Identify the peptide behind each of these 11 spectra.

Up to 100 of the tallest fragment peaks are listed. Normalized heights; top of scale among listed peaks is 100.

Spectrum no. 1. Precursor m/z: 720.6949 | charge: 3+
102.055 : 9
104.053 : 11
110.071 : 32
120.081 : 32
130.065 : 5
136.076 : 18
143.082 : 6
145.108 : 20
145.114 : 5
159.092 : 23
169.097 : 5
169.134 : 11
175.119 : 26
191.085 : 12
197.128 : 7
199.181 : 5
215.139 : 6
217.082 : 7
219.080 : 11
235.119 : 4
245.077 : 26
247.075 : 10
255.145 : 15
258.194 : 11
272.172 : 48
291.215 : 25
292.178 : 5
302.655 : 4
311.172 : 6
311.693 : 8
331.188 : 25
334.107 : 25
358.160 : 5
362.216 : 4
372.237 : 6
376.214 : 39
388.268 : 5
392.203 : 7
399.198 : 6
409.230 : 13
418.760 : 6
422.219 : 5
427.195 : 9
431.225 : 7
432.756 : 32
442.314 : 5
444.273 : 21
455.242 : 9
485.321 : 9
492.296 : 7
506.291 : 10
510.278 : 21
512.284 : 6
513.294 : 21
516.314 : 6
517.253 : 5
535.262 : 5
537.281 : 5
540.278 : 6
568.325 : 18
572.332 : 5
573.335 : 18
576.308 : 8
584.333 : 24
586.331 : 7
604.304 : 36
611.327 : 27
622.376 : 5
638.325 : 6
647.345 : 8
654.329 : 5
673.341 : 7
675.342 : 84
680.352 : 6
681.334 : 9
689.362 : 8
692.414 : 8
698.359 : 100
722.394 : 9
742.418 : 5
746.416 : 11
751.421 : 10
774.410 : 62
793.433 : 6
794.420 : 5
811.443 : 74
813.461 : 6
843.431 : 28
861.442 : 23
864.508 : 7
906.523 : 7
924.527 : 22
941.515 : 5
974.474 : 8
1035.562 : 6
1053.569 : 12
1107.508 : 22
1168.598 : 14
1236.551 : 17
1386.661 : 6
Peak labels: 102.055 is Imm-E, 104.053 is Imm-M, 110.071 is Imm-H, 145.108 is cleaved tag, 159.092 is Imm-W, 175.119 is y1+, 191.085 is internal SM-CO, 217.082 is internal DE-CO, 219.080 is internal SM, 235.119 is internal HP, 245.077 is internal DE, 247.075 is internal MD, 255.145 is y2-NH3+, 272.172 is y2+, 331.188 is b1+, 334.107 is internal SMD, 358.160 is internal DEL, 392.203 is y3-NH3+, 409.230 is y3+, 427.195 is internal STTH, 444.273 is b2+, 510.278 is y4+, 576.308 is a3+, 604.304 is b3+, 611.327 is y5+, 647.345 is a4+, 675.342 is b4+, 680.352 is y6-H2O+, 681.334 is y6-NH3+, 698.359 is y6+, 746.416 is a5+, 774.410 is b5+, 793.433 is y7-H2O+, 794.420 is y7-NH3+, 811.443 is y7+, 843.431 is b6-H2O+, 861.442 is b6+, 906.523 is y8-H2O+, 924.527 is y8+, 974.474 is b7-H2O+, 1035.562 is y9-H2O+, 1053.569 is y9+, 1107.508 is b8+, 1168.598 is y10+, 1236.551 is b9+, 1386.661 is y12+
Call: [iTRAQ4plex]-WLC[Carbamidomethyl]AVSMDELLSTTHPR
P(correct): 99%
Mods: an iTRAQ 4-plex tag on the N-terminus and carbamidomethylation on C3 | Explained intensity: 66% | Backbone bonds with an ion: 16 of 16 | Protein: Brefeldin A-inhibited guanine nucleotide-exchange protein 1 (Arfgef1, G3X9K3) | Protein's organism: Mus musculus

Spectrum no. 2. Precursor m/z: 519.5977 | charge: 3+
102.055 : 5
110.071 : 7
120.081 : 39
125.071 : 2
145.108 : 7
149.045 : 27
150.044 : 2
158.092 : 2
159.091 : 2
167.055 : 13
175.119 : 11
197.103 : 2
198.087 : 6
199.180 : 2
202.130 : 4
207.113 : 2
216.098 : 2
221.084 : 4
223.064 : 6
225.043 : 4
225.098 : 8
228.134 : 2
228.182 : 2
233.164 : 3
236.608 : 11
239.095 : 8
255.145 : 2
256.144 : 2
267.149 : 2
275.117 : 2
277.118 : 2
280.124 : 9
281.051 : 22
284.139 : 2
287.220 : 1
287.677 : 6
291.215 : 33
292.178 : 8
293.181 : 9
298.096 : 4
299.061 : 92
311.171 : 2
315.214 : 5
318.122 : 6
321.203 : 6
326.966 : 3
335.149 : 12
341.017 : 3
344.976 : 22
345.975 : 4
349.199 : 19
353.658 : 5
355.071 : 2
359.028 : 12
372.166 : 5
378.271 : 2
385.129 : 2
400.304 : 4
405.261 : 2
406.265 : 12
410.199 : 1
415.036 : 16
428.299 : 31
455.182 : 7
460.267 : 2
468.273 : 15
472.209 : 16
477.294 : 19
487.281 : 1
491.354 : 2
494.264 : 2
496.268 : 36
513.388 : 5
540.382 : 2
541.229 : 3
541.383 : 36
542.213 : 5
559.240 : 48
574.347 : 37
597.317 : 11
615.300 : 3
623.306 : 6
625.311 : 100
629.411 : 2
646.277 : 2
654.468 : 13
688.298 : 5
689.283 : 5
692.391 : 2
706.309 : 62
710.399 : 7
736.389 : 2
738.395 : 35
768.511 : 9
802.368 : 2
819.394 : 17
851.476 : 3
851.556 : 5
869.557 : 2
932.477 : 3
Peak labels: 102.055 is Imm-E, 110.071 is Imm-H, 120.081 is Imm-F, 145.108 is cleaved tag, 158.092 is y1-NH3+, 175.119 is y1+, 197.103 is internal SH-CO, 202.130 is b1+, 225.098 is internal SH, 236.608 is y3++, 277.118 is internal FE, 280.124 is y4++, 298.096 is internal HC[Carbamidomethyl], 318.122 is y2-NH3+, 321.203 is a2+, 335.149 is y2+, 349.199 is b2+, 353.658 is y5++, 372.166 is internal FSH, 385.129 is internal SHC[Carbamidomethyl], 410.199 is y6++, 455.182 is y3-NH3+, 468.273 is a3+, 472.209 is y3+, 496.268 is b3+, 541.229 is y4-H2O+, 542.213 is y4-NH3+, 559.240 is y4+, 597.317 is a4+, 625.311 is b4+, 688.298 is y5-H2O+, 689.283 is y5-NH3+, 706.309 is y5+, 710.399 is a5+, 738.395 is b5+, 802.368 is y6-NH3+, 819.394 is y6+, 851.476 is b6+, 932.477 is y7+
Call: [iTRAQ4plex]-GFFELLFSHC[Carbamidomethyl]R
P(correct): 99%
Mods: an iTRAQ 4-plex tag on the N-terminus and carbamidomethylation on C10 | Explained intensity: 51% | Backbone bonds with an ion: 10 of 10 | Protein: UDP-glucuronosyltransferase 1A7 (Ugt1a7, Q6ZQM8) | Protein's organism: Mus musculus

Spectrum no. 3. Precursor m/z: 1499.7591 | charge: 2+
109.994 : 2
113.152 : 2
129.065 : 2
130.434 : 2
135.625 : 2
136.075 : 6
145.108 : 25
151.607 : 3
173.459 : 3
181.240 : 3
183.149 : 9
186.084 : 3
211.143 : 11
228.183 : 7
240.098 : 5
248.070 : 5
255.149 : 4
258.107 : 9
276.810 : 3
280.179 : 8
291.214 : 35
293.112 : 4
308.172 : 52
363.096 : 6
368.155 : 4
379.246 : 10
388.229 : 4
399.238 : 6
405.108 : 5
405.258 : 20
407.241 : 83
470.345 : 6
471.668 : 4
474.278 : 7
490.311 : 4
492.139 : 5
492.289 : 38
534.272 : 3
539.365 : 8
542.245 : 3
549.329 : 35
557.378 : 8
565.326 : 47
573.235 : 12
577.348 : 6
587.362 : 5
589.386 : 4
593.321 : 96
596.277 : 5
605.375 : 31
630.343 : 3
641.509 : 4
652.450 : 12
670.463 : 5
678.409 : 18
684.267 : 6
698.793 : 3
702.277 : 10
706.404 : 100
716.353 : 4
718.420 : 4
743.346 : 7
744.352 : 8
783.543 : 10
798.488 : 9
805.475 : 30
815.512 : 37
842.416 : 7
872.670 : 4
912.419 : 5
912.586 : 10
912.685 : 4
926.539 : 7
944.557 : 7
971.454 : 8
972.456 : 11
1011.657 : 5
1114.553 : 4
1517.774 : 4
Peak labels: 136.075 is Imm-Y, 145.108 is cleaved tag, 183.149 is internal PL-CO, 211.143 is internal PL, 240.098 is internal EQ-H2O, 248.070 is internal SC[Carbamidomethyl], 258.107 is internal EQ, 280.179 is a1+, 291.214 is y1+, 293.112 is internal YE, 308.172 is b1+, 363.096 is internal SC[Carbamidomethyl]D, 379.246 is a2+, 388.229 is y2-NH3+, 399.238 is internal VWL, 405.108 is internal C[Carbamidomethyl]DE, 405.258 is y2+, 407.241 is b2+, 474.278 is y3-H2O+, 492.139 is internal SC[Carbamidomethyl]DE, 492.289 is y3+, 565.326 is a3+, 573.235 is internal PLSC[Carbamidomethyl]D, 587.362 is y4-H2O+, 593.321 is b3+, 605.375 is y4+, 678.409 is a4+, 702.277 is internal PLSC[Carbamidomethyl]DE, 706.404 is b4+, 798.488 is y6-NH3+, 805.475 is b5+, 815.512 is y6+, 926.539 is y7-H2O+, 944.557 is y7+
Call: [iTRAQ4plex]-YVWLVYEQEQPLSC[Carbamidomethyl]DEPILSNK[iTRAQ4plex]
P(correct): 99%
Mods: an iTRAQ 4-plex tag on the N-terminus, carbamidomethylation on C14 and an iTRAQ 4-plex tag on K22 | Explained intensity: 75% | Backbone bonds with an ion: 11 of 21 | Protein: Phosphatidylethanolamine-binding protein 1 (Pebp1, P70296) | Protein's organism: Mus musculus

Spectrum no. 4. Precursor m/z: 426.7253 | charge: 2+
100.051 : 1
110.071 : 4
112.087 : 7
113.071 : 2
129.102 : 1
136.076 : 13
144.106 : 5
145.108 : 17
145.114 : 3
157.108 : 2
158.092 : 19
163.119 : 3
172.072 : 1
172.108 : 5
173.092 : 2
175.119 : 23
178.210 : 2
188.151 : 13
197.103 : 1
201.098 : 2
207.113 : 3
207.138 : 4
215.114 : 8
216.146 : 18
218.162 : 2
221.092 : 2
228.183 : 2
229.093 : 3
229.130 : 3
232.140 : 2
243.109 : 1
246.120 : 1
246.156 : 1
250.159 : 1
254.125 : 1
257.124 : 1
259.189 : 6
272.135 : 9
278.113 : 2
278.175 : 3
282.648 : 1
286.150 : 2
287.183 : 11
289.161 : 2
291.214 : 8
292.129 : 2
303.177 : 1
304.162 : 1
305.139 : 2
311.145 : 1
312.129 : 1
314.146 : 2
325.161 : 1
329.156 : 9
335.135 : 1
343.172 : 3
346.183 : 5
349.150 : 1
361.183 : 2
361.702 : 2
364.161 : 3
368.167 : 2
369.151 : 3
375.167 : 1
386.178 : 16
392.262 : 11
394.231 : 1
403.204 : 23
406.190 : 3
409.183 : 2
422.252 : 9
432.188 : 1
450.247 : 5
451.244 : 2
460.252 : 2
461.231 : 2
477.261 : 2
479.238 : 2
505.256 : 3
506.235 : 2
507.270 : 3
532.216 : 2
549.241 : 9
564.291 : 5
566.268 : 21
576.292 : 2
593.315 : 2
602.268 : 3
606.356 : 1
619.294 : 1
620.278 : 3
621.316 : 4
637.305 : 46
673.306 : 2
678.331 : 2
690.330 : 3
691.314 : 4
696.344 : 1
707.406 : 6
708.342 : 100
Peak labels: 112.087 is Imm-R-NH3, 136.076 is Imm-Y, 145.108 is cleaved tag, 157.108 is y1-H2O+, 158.092 is y1-NH3+, 172.072 is internal GGG, 175.119 is y1+, 188.151 is a1+, 215.114 is y2-NH3+, 216.146 is b1+, 221.092 is internal YG, 229.093 is internal GGGG, 232.140 is y2+, 259.189 is a2+, 272.135 is y3-NH3+, 278.113 is internal YGG, 287.183 is b2+, 289.161 is y3+, 292.129 is internal AYG, 329.156 is y4-NH3+, 335.135 is internal YGGG, 346.183 is y4+, 349.150 is internal AYGG, 386.178 is y5-NH3+, 403.204 is y5+, 422.252 is a3+, 450.247 is b3+, 507.270 is b4+, 549.241 is y6-NH3+, 564.291 is b5+, 566.268 is y6+, 593.315 is a6+, 620.278 is y7-NH3+, 621.316 is b6+, 637.305 is y7+, 678.331 is b7+
Call: [iTRAQ4plex]-AAYGGGGR
P(correct): 99%
Mods: an iTRAQ 4-plex tag on the N-terminus | Explained intensity: 56% | Backbone bonds with an ion: 7 of 7

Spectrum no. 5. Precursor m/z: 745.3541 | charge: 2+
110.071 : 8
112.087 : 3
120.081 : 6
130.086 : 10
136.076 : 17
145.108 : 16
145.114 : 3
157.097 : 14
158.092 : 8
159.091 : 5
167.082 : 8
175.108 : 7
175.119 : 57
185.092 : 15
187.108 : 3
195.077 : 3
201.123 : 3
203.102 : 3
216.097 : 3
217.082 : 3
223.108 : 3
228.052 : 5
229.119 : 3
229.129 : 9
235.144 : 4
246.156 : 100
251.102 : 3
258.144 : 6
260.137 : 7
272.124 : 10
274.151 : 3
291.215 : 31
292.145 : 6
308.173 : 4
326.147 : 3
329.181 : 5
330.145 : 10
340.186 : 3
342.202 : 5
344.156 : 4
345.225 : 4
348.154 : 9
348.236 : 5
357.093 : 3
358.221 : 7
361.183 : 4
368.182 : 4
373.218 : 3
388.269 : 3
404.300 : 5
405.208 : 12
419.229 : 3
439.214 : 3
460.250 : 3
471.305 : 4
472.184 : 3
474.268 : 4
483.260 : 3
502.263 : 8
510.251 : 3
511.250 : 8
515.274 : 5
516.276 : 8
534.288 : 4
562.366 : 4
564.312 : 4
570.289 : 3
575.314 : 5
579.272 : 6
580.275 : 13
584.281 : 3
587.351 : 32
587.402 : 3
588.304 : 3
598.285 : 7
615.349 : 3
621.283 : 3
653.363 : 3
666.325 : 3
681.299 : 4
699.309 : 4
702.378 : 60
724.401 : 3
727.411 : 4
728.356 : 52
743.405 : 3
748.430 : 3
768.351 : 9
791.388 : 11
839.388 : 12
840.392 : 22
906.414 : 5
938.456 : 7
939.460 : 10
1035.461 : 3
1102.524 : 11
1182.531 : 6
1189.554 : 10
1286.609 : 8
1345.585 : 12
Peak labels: 112.087 is Imm-R-NH3, 120.081 is Imm-F, 136.076 is Imm-Y, 145.108 is cleaved tag, 158.092 is y1-NH3+, 175.119 is y1+, 229.129 is y2-NH3+, 246.156 is y2+, 308.173 is b1+, 575.314 is y5+, 584.281 is b3+, 681.299 is b4-H2O+, 699.309 is b4+, 791.388 is y7+, 906.414 is y8+, 1035.461 is y9+, 1182.531 is y10+
Call: [iTRAQ4plex]-YFEDSEISEAR
P(correct): 90%
Mods: an iTRAQ 4-plex tag on the N-terminus | Explained intensity: 29% | Backbone bonds with an ion: 7 of 10 | Protein: Sterile alpha motif domain-containing protein 9-like (Samd9l, Q69Z37) | Protein's organism: Mus musculus

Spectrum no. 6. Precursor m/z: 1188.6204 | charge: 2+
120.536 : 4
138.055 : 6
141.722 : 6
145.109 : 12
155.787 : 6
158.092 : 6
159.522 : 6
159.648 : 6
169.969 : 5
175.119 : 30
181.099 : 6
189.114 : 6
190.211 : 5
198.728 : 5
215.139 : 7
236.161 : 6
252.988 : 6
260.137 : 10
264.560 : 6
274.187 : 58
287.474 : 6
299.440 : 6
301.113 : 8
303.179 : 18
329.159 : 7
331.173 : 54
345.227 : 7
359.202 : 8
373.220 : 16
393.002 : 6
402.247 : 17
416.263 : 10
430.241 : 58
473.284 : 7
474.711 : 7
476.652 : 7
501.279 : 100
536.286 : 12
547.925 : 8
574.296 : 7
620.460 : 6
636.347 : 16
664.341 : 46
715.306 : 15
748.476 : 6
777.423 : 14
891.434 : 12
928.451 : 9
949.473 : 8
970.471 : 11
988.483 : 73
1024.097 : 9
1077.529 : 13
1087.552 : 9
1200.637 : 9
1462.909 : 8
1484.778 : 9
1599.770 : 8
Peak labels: 145.109 is cleaved tag, 158.092 is y1-NH3+, 175.119 is y1+, 274.187 is y2+, 301.113 is internal DGQ, 303.179 is a2+, 331.173 is b2+, 402.247 is a3+, 430.241 is b3+, 473.284 is a4+, 501.279 is b4+, 574.296 is y5+, 636.347 is a5+, 664.341 is b5+, 777.423 is b6+, 891.434 is y8+, 949.473 is b8+, 970.471 is y9-H2O+, 988.483 is y9+, 1077.529 is b9+, 1087.552 is y10+, 1200.637 is y11+, 1484.778 is y14+
Call: [iTRAQ4plex]-GEVAYIDGQVLVPPGYGQDVR
P(correct): 99%
Mods: an iTRAQ 4-plex tag on the N-terminus | Explained intensity: 70% | Backbone bonds with an ion: 15 of 20 | Protein: Multifunctional protein CAD (Cad, B2RQC6) | Protein's organism: Mus musculus

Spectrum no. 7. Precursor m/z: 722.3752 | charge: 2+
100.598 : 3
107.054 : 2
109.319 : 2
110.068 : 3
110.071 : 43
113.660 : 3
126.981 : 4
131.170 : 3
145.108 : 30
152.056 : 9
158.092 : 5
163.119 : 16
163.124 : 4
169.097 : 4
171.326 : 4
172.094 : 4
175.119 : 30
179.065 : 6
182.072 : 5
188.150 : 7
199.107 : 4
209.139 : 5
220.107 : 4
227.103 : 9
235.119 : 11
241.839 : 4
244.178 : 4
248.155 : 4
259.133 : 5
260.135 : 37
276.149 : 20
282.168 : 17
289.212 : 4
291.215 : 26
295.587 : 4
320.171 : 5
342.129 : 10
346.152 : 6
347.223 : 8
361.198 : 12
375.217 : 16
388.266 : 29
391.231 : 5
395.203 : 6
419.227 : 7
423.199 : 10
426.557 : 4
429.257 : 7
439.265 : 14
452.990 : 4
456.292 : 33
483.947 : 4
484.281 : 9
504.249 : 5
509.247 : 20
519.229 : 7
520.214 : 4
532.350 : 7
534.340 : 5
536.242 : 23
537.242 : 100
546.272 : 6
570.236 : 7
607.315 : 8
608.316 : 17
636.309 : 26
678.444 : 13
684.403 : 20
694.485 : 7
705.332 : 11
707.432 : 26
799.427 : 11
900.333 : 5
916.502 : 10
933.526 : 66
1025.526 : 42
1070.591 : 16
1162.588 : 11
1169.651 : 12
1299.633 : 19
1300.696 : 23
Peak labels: 110.071 is Imm-H, 145.108 is cleaved tag, 158.092 is y1-NH3+, 175.119 is y1+, 282.168 is b1+, 342.129 is internal PED, 391.231 is a2+, 419.227 is b2+, 439.265 is y4-NH3+, 456.292 is y4+, 570.236 is internal PEDVE, 684.403 is y6+, 799.427 is y7+, 1025.526 is y9+, 1162.588 is y10+
Call: [iTRAQ4plex]-HHPEDVEPALR
P(correct): 98%
Mods: an iTRAQ 4-plex tag on the N-terminus | Explained intensity: 27% | Backbone bonds with an ion: 6 of 10

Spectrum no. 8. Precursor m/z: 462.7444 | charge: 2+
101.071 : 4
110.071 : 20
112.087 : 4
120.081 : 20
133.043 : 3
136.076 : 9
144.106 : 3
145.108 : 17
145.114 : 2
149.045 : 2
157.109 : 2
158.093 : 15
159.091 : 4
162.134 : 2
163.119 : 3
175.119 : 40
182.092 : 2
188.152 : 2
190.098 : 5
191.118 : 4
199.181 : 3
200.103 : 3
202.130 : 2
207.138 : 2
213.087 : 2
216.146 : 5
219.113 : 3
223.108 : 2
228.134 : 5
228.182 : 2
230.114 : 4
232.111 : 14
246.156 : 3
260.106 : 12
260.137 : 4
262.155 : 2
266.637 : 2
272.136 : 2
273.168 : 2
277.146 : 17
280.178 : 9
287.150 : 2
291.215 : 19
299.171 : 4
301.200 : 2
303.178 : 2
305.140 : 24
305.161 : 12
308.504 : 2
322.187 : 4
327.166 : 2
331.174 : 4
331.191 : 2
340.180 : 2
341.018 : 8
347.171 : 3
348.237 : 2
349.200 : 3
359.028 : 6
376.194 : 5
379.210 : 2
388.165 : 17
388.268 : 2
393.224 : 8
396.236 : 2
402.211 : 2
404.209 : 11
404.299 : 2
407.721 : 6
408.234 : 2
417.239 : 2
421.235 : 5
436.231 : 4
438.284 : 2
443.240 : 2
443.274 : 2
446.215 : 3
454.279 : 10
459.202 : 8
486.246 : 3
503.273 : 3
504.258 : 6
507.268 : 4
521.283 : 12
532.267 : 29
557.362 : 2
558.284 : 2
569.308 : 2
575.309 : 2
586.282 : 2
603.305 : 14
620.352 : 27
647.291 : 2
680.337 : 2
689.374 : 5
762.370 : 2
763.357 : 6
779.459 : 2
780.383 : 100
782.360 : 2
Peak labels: 101.071 is Imm-Q, 112.087 is Imm-R-NH3, 120.081 is Imm-F, 145.108 is cleaved tag, 157.109 is y1-H2O+, 158.093 is y1-NH3+, 175.119 is y1+, 305.161 is y2-NH3+, 322.187 is y2+, 347.171 is internal QAF, 376.194 is y3-NH3+, 393.224 is y3+, 404.209 is b3+, 503.273 is y4-H2O+, 504.258 is y4-NH3+, 521.283 is y4+, 532.267 is b4+, 575.309 is a5+, 586.282 is b5-NH3+, 603.305 is b5+
Call: [iTRAQ4plex]-MAGQAFR
P(correct): 85%
Alternatives: something unlisted 15%
Mods: an iTRAQ 4-plex tag on the N-terminus | Explained intensity: 31% | Backbone bonds with an ion: 4 of 6

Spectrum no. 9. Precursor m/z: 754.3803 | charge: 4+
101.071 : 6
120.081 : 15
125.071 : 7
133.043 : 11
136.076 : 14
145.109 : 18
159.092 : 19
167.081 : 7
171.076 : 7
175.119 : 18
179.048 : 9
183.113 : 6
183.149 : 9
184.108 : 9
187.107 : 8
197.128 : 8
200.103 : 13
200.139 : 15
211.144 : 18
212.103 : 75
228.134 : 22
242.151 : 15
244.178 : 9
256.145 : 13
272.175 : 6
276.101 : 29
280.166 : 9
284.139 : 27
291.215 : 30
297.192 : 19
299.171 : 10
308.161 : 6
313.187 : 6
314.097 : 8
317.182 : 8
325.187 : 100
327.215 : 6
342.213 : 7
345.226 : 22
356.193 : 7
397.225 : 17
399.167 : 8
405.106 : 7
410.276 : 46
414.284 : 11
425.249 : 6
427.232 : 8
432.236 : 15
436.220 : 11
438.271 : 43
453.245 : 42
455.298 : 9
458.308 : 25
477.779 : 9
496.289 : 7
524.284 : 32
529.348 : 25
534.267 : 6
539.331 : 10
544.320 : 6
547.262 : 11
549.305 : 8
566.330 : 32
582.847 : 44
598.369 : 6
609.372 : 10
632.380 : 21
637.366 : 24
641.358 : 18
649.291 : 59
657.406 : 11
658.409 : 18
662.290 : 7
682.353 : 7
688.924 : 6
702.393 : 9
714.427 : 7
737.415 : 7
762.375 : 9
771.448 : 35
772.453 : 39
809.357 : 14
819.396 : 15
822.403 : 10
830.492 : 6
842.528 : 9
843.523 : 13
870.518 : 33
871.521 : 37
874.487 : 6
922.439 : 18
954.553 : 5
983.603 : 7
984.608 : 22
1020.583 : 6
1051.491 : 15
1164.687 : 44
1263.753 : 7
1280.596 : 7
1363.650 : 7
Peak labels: 120.081 is Imm-F, 133.043 is Imm-C(cam), 145.109 is cleaved tag, 159.092 is Imm-W, 291.215 is y1+, 477.779 is y5++, 534.267 is b4+, 582.847 is y7++, 632.380 is y8++, 649.291 is b5+, 682.353 is y4+, 688.924 is y9++, 762.375 is b6+, 819.396 is b7+, 830.492 is y11++, 954.553 is y5+, 1164.687 is y7+, 1263.753 is y8+
Call: [iTRAQ4plex]-STSNDLGC[Carbamidomethyl]TC[Carbamidomethyl]DPWIVPIK[iTRAQ4plex]DFEK[iTRAQ4plex]
P(correct): 99%
Mods: an iTRAQ 4-plex tag on the N-terminus, carbamidomethylation on C8, carbamidomethylation on C10, an iTRAQ 4-plex tag on K18 and an iTRAQ 4-plex tag on K22 | Explained intensity: 20% | Backbone bonds with an ion: 11 of 21 | Protein: Ectonucleotide pyrophosphatase/phosphodiesterase family member 1 (Enpp1, P06802) | Protein's organism: Mus musculus

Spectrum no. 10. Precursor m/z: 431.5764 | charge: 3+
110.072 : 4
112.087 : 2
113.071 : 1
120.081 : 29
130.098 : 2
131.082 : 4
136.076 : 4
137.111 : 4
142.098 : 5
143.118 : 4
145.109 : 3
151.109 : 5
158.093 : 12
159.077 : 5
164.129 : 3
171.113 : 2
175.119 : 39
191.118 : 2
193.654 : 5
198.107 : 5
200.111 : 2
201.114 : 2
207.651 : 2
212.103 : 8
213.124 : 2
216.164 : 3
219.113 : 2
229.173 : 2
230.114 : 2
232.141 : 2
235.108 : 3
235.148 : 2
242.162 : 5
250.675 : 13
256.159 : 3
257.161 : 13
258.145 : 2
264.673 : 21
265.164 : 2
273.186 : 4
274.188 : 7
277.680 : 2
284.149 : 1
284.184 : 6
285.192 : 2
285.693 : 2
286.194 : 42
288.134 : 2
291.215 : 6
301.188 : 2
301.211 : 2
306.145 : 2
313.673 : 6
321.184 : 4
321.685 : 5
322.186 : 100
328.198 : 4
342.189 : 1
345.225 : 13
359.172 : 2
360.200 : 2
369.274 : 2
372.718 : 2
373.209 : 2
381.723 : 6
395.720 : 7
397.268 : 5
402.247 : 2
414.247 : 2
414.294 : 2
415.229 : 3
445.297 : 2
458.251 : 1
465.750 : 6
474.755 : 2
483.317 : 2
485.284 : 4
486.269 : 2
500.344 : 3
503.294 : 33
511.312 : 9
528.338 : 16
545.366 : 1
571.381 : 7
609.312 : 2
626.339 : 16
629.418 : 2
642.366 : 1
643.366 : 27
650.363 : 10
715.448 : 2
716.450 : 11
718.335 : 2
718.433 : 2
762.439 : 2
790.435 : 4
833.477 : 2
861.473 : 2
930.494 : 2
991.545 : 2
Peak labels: 112.087 is Imm-R-NH3, 120.081 is Imm-F, 131.082 is internal AS-CO, 143.118 is internal AV-CO, 145.109 is cleaved tag, 151.109 is b1++, 158.093 is y1-NH3+, 159.077 is internal AS, 171.113 is internal AV, 175.119 is y1+, 191.118 is internal FA-CO, 207.651 is b2++, 212.103 is internal ASA-H2O, 219.113 is internal FA, 230.114 is internal ASA, 256.159 is b3-NH3++, 257.161 is y2-NH3+, 258.145 is internal SAV, 264.673 is b3++, 274.188 is y2+, 288.134 is internal FAS-H2O, 301.211 is b1+, 306.145 is internal FAS, 313.673 is b4-NH3++, 322.186 is b4++, 328.198 is y3-NH3+, 345.225 is y3+, 395.720 is b5++, 397.268 is b2-NH3+, 414.247 is y4-H2O+, 414.294 is b2+, 415.229 is y4-NH3+, 465.750 is b7-H2O++, 474.755 is b7++, 485.284 is y5-H2O+, 486.269 is y5-NH3+, 500.344 is a3+, 503.294 is y5+, 511.312 is b3-NH3+, 528.338 is b3+, 626.339 is b4-NH3+, 643.366 is b4+, 650.363 is y6+, 762.439 is a5+, 790.435 is b5+, 833.477 is a6+, 861.473 is b6+, 930.494 is b7-H2O+
Call: [iTRAQ4plex]-RLNDFASAVR
P(correct): 99%
Mods: an iTRAQ 4-plex tag on the N-terminus | Explained intensity: 70% | Backbone bonds with an ion: 9 of 9 | Protein: Cytochrome c oxidase subunit 5A, mitochondrial (Cox5a, P12787) | Protein's organism: Mus musculus

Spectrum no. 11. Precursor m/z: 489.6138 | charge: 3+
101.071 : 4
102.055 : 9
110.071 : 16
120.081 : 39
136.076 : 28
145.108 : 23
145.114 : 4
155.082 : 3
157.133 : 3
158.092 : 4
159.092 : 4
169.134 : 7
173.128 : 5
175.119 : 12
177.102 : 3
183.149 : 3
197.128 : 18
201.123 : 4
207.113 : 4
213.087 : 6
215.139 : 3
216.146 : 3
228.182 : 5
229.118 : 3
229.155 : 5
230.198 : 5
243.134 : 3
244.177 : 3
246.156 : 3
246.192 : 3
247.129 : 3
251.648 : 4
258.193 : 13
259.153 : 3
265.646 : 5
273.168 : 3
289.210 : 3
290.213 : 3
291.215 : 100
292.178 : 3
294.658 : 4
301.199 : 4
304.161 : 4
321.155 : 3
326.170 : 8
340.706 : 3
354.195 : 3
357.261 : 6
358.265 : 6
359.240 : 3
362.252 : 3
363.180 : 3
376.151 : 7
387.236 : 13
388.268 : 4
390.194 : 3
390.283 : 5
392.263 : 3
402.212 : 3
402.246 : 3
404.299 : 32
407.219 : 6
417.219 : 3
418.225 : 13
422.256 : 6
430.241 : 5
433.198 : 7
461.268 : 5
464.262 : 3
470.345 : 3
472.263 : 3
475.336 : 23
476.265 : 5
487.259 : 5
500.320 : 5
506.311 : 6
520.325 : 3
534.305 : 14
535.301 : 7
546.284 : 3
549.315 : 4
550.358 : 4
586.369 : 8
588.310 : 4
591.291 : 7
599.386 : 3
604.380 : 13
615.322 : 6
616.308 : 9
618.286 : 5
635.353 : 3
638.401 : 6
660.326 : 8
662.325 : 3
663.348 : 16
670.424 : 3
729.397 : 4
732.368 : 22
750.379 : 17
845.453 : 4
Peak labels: 102.055 is Imm-E, 120.081 is Imm-F, 145.108 is cleaved tag, 173.128 is internal SL-CO, 201.123 is internal SL, 215.139 is internal LE-CO, 230.198 is a1+, 243.134 is internal LE, 258.193 is b1+, 291.215 is y1+, 387.236 is b2+, 404.299 is y2+, 475.336 is y3+, 506.311 is a3+, 534.305 is b3+, 586.369 is y4-H2O+, 604.380 is y4+, 635.353 is a4+, 663.348 is b4+, 732.368 is b5-H2O+, 750.379 is b5+, 845.453 is b6-H2O+
Call: [iTRAQ4plex]-LEFESLEALK[iTRAQ4plex]
P(correct): 99%
Mods: an iTRAQ 4-plex tag on the N-terminus and an iTRAQ 4-plex tag on K10 | Explained intensity: 49% | Backbone bonds with an ion: 9 of 9 | Protein: Anoctamin-10 (Ano10, Q8BH79) | Protein's organism: Mus musculus

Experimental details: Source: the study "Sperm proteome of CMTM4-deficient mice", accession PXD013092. In terms of species, the sample is from Mus musculus. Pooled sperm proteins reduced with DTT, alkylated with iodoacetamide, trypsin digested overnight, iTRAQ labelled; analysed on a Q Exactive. Conditions of this sample: material: sperm; itraq mix: Cmtm4 knockout and wild type. Digest: trypsin. Spectrometer: Q Exactive.